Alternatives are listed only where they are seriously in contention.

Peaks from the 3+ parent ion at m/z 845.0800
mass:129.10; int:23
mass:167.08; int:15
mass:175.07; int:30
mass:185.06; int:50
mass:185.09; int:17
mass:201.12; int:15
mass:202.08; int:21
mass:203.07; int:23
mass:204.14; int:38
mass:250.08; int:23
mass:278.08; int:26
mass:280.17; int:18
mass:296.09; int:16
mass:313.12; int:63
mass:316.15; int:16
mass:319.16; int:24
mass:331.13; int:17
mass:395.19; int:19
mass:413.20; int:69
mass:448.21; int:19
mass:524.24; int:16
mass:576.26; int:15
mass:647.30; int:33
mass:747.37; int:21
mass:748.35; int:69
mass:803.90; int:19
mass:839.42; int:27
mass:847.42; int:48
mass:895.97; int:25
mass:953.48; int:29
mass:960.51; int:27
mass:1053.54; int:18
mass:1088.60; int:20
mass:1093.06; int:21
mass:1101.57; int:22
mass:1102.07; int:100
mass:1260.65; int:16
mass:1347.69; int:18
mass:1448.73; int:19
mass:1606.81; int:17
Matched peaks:
1102.07: y_22++
413.20: PSLD internal
748.35: y_7+
313.12: b_3-H2O+
185.06: b_2-H2O+
847.42: y_8+
204.14: y_2+
647.30: y_6+
175.07: a_2+
953.48: y_19++
839.42: y_17++
960.51: y_9+
895.97: y_18++
319.16: y_3+
129.10: y_1-H2O+
203.07: b_2+
1093.06: y_22-H2O++
1088.60: y_10+
803.90: y_16++
448.21: y_4+
1448.73: y_14+
1347.69: y_13+
1053.54: y_21++
185.09: PS internal
1606.81: y_16+
331.13: b_3+
1260.65: y_12+
316.15: SLD internal
576.26: y_5+
201.12: SL internal
167.08: PS-H2O internal
Assignment: DSQPSLDLASATSGDKIVTAQEN[+0.9840]GK
Match probability: 0.99
Could also be: none close
Modified residues: deamidation on N23
Backbone bonds with an ion: 19 of 24
Source protein: WD repeat-containing protein 44 (WDR44, Q5JSH3)
Protein positions: 299-323
Taxon: Homo sapiens
Residues whose order the peaks leave open: D1-S2, S5-L6, S10-A11, G14-D15, G24-K25

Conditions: This sample is of Homo sapiens origin. Protease used: trypsin. Precursor fragmentation: HCD.